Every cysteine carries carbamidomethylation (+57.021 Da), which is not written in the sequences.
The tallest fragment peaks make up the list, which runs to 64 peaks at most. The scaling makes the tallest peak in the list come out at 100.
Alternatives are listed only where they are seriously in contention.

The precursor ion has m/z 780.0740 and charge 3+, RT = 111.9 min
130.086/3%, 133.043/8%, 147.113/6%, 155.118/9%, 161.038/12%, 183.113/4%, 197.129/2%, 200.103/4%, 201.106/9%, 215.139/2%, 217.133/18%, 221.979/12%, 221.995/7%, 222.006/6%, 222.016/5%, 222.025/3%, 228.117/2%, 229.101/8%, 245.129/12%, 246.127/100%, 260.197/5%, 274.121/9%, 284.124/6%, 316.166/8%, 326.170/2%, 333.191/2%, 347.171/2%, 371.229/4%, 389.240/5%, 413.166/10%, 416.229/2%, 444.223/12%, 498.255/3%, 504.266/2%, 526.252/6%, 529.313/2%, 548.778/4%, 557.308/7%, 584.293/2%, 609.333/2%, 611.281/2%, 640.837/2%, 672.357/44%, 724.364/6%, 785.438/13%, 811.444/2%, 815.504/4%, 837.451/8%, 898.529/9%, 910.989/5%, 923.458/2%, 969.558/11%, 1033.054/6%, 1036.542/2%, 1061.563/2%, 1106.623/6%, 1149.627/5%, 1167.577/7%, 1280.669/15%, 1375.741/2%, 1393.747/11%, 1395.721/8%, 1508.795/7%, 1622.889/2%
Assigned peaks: 147.113: y1 +K | 260.197: y2 +L | 389.240: y3 +E | 504.266: y4 +D | 672.357: y6 +PA | 785.438: y7 +L | 898.529: y8 +L | 969.558: y9 +A | 1106.623: y10 +H | 1280.669: y12 +SS | 640.837: y12²⁺ | 1395.721: y13 +D | 1508.795: y14 +L | 811.444: y15²⁺ +L | 910.989: y17²⁺ +AQ | 1033.054: y19²⁺ +PF | 274.121: b2 +CI | 130.086: y1-NH3 | 371.229: y3-H2O | 133.043: a1 | 246.127: a2 | 200.103: int AQ | 217.133: int PF-CO | 245.129: int PF | 284.124: int PAD | 316.166: int PFA | 347.171: int FAQ | 413.166: int PADE | 444.223: int PFAQ | 526.252: int PADEL | 557.308: int PFAQL
Putative peptide: CIPFAQLLDSSHALLPADELK
Reliability: 0.99
Other possibilities: -
Error: -1.6 ppm | Share of listed intensity explained: 70% | Backbone bonds with an ion: 15 of 20 | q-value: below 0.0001 | Protein: Sulfurtransferase (KK1_036744, A0A151RH20) | Residues: 238-258 | Precursor neutral mass: 2337.200 Da | Order taken from the database: C1-I2, P3-F4, A5-Q6, P16-A17

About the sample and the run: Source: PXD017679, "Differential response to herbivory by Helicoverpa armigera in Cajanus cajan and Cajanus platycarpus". The sample under study is from Cajanus cajan. Experimental condition: material: leaf. The sample was digested using trypsin. Tandem mass spectra were obtained on Q Exactive HF.